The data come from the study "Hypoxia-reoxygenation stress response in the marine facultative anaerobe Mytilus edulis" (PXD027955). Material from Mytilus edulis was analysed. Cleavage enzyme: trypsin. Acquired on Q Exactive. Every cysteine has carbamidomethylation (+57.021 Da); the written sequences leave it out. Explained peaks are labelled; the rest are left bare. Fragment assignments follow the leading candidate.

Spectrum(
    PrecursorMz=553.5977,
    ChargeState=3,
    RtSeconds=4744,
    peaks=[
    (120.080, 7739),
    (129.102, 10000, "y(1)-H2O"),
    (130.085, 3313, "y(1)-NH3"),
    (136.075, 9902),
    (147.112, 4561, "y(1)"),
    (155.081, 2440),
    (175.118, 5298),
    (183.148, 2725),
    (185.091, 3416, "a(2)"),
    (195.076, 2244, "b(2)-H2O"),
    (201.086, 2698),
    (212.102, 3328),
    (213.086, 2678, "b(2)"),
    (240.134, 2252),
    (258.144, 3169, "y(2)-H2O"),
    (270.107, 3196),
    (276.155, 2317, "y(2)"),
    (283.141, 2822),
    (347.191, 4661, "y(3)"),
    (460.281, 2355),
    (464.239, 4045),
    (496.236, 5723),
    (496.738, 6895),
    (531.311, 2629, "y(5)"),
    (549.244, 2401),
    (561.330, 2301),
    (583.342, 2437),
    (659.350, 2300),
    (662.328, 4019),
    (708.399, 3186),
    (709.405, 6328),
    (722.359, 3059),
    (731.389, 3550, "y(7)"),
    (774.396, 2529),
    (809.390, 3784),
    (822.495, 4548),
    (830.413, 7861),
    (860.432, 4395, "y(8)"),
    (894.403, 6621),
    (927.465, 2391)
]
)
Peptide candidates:
  DPEEAEKEAEAIAEK	confident
PTMs: none | Backbone bonds with an ion: 7 of 14 | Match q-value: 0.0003 | From protein: Small ribosomal subunit protein uS2 (MEDL_14348, A0A8S3QVR3) | Residues: 173-187 | Protein's organism: Mytilus edulis | Observed mass: 1657.771 Da | Stretches of unproven order: D1-P2, E3-K7, A9-E10, A11-I12